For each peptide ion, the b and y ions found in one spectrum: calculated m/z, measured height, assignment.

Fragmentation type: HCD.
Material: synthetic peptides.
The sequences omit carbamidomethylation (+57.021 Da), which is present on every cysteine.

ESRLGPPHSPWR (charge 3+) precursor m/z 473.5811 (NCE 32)
175.119 21 y1
229.629 4 y3^2
272.148 6 b5^2
320.674 61 b6^2
341.675 2 y5^2
361.198 5 y2
369.201 22 b7^2
373.183 3 b3
390.201 4 y6^2
437.730 19 b8^2
438.727 7 y7^2
458.251 67 y3
467.238 9 y8^2
481.246 12 b9^2
486.267 2 b4
523.780 2 y9^2
529.773 1 b10^2
543.289 88 b5
545.283 100 y4
601.831 2 y10^2
640.341 13 b6
645.347 5 y11^2
682.342 39 y5
737.394 4 b7
779.395 28 y6
874.453 2 b8
961.485 2 b9

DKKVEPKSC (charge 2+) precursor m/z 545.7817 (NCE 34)
179.048 100 y1
244.129 10 b2
266.081 22 y2
372.224 7 b3
394.175 4 y3
424.221 13 y7^2
456.761 3 b8^2
471.293 7 b4
488.268 18 y8^2
491.228 49 y4
600.335 13 b5
620.271 9 y5
719.339 15 y6
825.483 3 b7
847.434 16 y7

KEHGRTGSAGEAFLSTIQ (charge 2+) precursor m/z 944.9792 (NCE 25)
147.076 11 y1
260.160 11 y2
664.821 11 b13^2
721.363 32 b14^2
764.879 21 b15^2
815.403 32 b16^2
816.410 21 y16^2
871.945 100 b17^2
880.932 11 y17^2

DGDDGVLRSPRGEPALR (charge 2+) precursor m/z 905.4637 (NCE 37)
173.056 5 b2
175.119 100 y1
288.083 12 b3
288.203 11 y2
456.293 91 y4
460.131 18 b5
559.199 8 b6
569.826 14 y10^2
585.336 6 y5
626.368 36 y11^2
642.357 21 y6
677.821 7 b13^2
704.413 80 y13^2
761.926 31 y14^2
818.408 44 b16^2
828.385 22 b8
847.950 23 y16^2
982.543 11 y9

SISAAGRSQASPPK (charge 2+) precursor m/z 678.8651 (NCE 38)
147.113 10 y1
201.123 20 b2
244.166 61 y2
288.155 8 b3
341.218 100 y3
359.193 2 b4
428.250 8 y4
535.291 2 y11^2
557.286 2 b12^2
578.807 5 y12^2
643.352 7 b7
730.384 4 b8
858.443 6 b9
927.501 7 y9
929.480 11 b10
1016.512 72 b11
1069.575 7 y11
1156.607 25 y12

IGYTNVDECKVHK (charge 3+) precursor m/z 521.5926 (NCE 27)
147.113 3 y1
171.113 9 b2
284.172 3 y2
334.176 1 b3
458.221 1 y7^2
507.755 2 y8^2
564.777 8 y9^2
615.301 22 y10^2
671.366 2 y5
696.832 32 y11^2
708.832 1 b12^2
725.343 100 y12^2
800.408 3 y6
915.435 7 y7
1014.504 2 y8
1128.547 1 y9

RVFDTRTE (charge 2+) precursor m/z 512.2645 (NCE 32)
148.060 4 y1
249.108 7 y2
256.177 2 b2
388.214 8 b6^2
403.245 3 b3
438.738 3 b7^2
506.257 100 y4
518.272 93 b4
619.320 3 b5
621.284 2 y5
768.352 8 y6
867.421 7 y7

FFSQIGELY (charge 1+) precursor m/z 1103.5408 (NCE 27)
182.081 3 y1
295.144 70 b2
382.176 22 b3
424.208 3 y3
510.235 100 b4
594.313 45 y5
623.319 81 b5
680.340 20 b6
722.372 11 y6
809.383 72 b7
922.467 33 b8

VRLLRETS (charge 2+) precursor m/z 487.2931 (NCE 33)
106.050 16 y1
207.098 23 y2
256.177 19 b2
319.727 27 b5^2
369.261 7 b3
384.248 30 b6^2
434.772 26 b7^2
437.759 15 y7^2
482.345 31 b4
492.241 14 y4
605.325 25 y5
718.409 100 y6